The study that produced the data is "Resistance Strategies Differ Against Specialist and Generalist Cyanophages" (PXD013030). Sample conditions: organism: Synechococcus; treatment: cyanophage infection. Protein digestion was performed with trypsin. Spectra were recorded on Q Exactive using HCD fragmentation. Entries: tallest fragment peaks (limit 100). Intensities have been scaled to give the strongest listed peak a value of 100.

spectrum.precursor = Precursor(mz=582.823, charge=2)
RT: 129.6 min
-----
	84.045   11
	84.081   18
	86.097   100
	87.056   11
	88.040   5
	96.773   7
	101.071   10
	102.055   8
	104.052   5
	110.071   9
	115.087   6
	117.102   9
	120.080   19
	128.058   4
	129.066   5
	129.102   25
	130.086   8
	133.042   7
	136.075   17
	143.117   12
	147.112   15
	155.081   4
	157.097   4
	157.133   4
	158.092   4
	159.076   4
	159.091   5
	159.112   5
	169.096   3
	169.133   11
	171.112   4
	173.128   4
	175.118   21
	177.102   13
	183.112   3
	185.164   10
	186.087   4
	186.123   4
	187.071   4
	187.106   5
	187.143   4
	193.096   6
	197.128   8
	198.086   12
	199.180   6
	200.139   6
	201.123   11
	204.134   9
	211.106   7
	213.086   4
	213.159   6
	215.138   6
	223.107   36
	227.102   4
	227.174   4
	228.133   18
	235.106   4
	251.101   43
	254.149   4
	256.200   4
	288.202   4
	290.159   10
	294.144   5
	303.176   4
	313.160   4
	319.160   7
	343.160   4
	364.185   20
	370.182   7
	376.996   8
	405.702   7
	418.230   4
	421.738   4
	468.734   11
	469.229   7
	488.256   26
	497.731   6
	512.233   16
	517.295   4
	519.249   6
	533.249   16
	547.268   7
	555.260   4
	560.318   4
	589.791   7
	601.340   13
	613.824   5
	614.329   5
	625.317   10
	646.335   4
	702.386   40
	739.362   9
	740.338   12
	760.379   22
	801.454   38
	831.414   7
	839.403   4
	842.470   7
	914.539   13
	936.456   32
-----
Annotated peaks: 84.045: immonium Q-NH3; 86.097: immonium L/I; 101.071: immonium Q; 136.075: immonium Y; 158.092: y1-NH3; 175.118: y1; 223.107: a2; 251.101: b2; 303.176: y2; 364.185: b3; 488.256: y4; 601.340: y5; 702.386: y6; 801.454: y7; 914.539: y8
ID: SYIVTLGQQR (confidence 99%)
PTMs: none
Calculated mass: 1163.6299 Da
Cleavages seen: 7 of 9